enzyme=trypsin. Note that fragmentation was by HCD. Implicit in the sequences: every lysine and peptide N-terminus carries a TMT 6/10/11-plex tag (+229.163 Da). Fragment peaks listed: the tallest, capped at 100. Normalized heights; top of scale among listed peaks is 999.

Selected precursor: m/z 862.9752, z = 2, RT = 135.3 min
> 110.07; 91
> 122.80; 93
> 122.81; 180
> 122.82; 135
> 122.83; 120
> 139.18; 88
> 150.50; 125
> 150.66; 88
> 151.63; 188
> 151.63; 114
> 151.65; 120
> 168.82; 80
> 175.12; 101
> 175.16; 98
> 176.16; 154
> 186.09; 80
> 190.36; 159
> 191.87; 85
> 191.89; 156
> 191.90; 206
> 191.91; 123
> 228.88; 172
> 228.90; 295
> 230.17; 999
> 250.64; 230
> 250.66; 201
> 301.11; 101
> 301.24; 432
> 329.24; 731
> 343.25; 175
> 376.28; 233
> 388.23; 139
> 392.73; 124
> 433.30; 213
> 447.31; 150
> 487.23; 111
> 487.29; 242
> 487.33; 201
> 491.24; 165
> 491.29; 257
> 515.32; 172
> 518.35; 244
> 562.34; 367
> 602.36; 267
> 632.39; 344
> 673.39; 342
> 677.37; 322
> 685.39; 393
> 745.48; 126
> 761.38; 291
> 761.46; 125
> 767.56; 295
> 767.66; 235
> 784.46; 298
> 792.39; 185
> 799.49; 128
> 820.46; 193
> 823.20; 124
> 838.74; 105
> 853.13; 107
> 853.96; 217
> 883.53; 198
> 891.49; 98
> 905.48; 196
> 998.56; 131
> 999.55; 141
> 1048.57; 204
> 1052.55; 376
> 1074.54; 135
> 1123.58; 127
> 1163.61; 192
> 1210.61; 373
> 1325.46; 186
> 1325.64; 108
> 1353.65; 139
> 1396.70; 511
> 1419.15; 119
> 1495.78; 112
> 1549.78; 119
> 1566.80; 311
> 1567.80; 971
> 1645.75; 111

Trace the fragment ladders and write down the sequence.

Neutral precursor mass: 1723.936 Da, from m/z 862.9752 at charge 2+.

The y ions, taken from the C-terminus, build up from water plus a proton (19.018):
y1 376.28: +357.26 = K(+229.16)
y2 433.30: +57.02 = G
y3 562.34: +129.04 = E
y4 677.37: +115.03 = D
y5 792.39: +115.02 = D
y6 905.48: +113.09 = L/I
y7 1052.55: +147.07 = F
y8 1123.58: +71.03 = A
y9 1210.61: +87.03 = S
y10 1396.70: +186.09 = W
Last y ion to MH+: 328.24 = V with the terminal +229.16

b series, N-terminal end first, starting from the mass of a proton (1.007):
b1 329.24: +328.23 = V with the terminal +229.16
b2 515.32: +186.08 = W
b3 602.36: +87.04 = S
b4 673.39: +71.03 = A
b5 820.46: +147.07 = F
b7 1048.57: +228.11 = a gap, perhaps D + L/I, or E + V, or M + P
b8 1163.61: +115.04 = D
From the last b ion to the whole peptide (MH+ - H2O): 543.32 = a gap, perhaps K(+229.16) + W

Peptide matched to the spectrum: VWSAFIDDEGK, computed mass 1723.919 Da. The ladders do not distinguish L from I.

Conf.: 0.90
Peaks accounted for: 230.17 tag ion | 301.24 a1 | 329.24 b1 | 376.28 y1 | 433.30 y2 | 515.32 b2 | 562.34 y3 | 602.36 b3 | 673.39 b4 | 677.37 y4 | 792.39 y5 | 820.46 b5 | 853.96 parent-H2O 2+ | 905.48 y6 | 1048.57 b7 | 1052.55 y7 | 1123.58 y8 | 1163.61 b8 | 1210.61 y9 | 1396.70 y10